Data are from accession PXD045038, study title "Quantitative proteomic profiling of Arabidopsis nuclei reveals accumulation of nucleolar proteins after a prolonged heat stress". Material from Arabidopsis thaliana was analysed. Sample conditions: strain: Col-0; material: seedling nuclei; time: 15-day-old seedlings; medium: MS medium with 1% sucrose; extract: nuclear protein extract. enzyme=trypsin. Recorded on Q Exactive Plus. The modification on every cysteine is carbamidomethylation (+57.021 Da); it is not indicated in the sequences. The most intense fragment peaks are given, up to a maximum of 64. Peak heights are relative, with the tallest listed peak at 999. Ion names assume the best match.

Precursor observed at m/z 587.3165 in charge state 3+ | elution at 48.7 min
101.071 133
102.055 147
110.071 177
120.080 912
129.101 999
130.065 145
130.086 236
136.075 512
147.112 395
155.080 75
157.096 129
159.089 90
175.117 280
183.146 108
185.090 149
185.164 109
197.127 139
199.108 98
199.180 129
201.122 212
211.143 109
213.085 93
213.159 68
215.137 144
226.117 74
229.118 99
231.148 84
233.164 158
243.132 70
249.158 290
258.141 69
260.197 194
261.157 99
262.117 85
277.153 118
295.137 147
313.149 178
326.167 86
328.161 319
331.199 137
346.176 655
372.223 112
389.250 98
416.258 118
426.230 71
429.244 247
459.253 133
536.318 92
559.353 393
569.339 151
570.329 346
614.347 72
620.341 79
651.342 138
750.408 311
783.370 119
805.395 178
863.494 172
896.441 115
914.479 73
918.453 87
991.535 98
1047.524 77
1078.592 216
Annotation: 129.10 is y1-18; 147.11 is y1; 130.09 is y1-17; 260.20 is y2; 805.40 is y7; 185.09 is b3-18^2+; 102.06 is imm(E); 215.14 is y4-17^2+; 1047.52 is y9; 614.35 is b5; 258.14 is b2
Interpretation: KEEVKVEIEDDSVLK 0.90
Molecular formula: C76H130N18O29
Theoretical neutral mass: 1758.9251 Da
Precursor mass error: +1.5 ppm
Explained intensity: 22%